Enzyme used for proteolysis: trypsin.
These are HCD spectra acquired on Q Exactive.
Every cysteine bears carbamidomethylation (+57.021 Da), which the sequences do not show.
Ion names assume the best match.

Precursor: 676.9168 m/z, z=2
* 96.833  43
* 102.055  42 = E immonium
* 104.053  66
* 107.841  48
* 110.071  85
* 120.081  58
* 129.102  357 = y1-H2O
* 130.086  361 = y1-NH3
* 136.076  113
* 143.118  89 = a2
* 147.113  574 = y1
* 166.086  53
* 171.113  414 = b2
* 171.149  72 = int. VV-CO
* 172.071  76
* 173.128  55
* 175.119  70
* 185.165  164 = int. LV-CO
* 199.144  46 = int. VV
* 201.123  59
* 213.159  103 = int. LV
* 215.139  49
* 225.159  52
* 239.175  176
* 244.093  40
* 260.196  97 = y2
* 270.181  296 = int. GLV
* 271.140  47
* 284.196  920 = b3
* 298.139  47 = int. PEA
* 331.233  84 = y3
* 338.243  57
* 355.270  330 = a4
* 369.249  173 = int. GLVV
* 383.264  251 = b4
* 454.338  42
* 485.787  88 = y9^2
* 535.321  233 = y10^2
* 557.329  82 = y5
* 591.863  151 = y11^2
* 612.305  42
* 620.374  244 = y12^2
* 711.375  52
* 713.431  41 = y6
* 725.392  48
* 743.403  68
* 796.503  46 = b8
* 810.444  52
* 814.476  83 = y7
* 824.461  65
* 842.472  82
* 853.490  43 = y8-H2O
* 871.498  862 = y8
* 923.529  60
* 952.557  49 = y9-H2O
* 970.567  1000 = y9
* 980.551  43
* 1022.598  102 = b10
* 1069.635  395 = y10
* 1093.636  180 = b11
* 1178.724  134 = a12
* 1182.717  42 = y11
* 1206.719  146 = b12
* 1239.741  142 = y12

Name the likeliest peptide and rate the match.
IGLVVGTRPEAIK [99%]

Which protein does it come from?
UDP-N-acetylglucosamine 2-epimerase (non-hydrolyzing) (COPRO5265_0718, B5Y8G9, Coprothermobacter proteolyticus), residues 8 to 20.

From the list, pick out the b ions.
b2, b3, b4, b8, b10, b11 and b12.

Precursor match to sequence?
Error in ppm: +0.2 (calculated m/z 676.9166).